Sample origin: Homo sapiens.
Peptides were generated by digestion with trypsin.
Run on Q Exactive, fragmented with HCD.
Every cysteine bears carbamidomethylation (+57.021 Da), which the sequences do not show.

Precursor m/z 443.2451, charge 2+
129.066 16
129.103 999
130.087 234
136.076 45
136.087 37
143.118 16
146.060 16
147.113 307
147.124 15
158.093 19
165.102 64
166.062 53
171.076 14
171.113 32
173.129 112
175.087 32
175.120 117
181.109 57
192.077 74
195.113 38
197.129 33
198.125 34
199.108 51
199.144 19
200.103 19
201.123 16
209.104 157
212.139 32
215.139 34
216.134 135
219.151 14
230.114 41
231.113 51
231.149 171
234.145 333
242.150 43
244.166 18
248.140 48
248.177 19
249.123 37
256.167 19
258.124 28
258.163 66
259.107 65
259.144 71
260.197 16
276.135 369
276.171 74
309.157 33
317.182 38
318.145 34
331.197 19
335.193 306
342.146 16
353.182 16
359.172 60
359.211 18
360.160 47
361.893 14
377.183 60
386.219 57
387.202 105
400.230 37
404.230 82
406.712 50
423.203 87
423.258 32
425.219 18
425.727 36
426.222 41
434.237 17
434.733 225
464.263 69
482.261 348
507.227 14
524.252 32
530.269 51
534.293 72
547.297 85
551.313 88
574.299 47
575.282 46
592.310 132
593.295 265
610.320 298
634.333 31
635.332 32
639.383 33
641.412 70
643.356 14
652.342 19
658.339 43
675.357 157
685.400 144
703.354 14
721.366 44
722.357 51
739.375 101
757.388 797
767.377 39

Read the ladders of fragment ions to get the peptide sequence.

The neutral mass calculated from the precursor m/z 443.2451 and charge 2+ is 884.476 Da.

Reading the y ions from the C-terminus, with water plus a proton (19.018) as the start:
y1 147.113: +128.095 = K
y2 234.145: +87.032 = S
y3 335.193: +101.048 = T
y4 482.261: +147.068 = F
y5 610.320: +128.059 = Q
y6 757.388: +147.068 = F
From: last y ion; to: whole peptide (MH+); difference: 128.09 = K

Take a proton (1.007) as the start and read the b series from the N-terminus:
b2 276.171: +275.164 = a gap (could be F + K, in either order)
b3 404.230: +128.059 = Q
b5 652.342: +248.112 = a gap (could be F + T, in either order)
b6 739.375: +87.033 = S
What is left from the last b ion to MH+ less water: 128.10 = K

Match = KFQFTSK, mass (calc.) = 884.476 Da.

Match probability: 0.99
Fragment assignments: 147.113 (y1); 234.145 (y2); 335.193 (y3); 482.261 (y4); 610.320 (y5); 757.388 (y6); 276.171 (b2); 404.230 (b3); 652.342 (b5); 739.375 (b6); 129.103 (y1-H2O); 130.087 (y1-NH3); 216.134 (y2-H2O); 317.182 (y3-H2O); 592.310 (y5-H2O); 593.295 (y5-NH3); 258.163 (b2-H2O); 259.144 (b2-NH3); 386.219 (b3-H2O); 387.202 (b3-NH3); 634.333 (b5-H2O); 721.366 (b6-H2O); 722.357 (b6-NH3); 248.177 (a2); 434.237 (precursor-H2O++); 434.733 (precursor-NH3++); 231.113 (int FT-H2O); 248.140 (int FQ-CO); 249.123 (int FT); 276.135 (int FQ); 359.172 (int QFT-H2O); 377.183 (int QFT); 423.203 (int FQF); 524.252 (int FQFT)